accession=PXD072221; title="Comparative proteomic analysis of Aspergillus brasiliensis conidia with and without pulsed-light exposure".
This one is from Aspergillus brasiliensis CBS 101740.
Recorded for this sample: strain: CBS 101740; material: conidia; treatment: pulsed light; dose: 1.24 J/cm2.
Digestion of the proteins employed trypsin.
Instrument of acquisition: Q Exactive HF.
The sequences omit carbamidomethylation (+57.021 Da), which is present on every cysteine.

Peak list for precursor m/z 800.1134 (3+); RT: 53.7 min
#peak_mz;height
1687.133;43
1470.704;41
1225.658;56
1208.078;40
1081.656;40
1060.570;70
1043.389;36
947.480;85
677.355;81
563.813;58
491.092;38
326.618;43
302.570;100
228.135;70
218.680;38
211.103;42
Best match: VQVDTQLKDVVILGNVSSEARK
Conf.: 90%
Alternatives: none in contention
Modifications: none | Explained intensity: 48% | From protein: Malate synthase (ASPBRDRAFT_46355, A0A1L9UBU2) | Residues: 2-23 | Residues the ladder does not order: V1-Q2, V3-V10, G14-V16, S17-K22
Fragment matches:
y9: 947.480
y6: 677.355
y10: 1060.570
b2: 228.135
b10++: 563.813
b11: 1225.658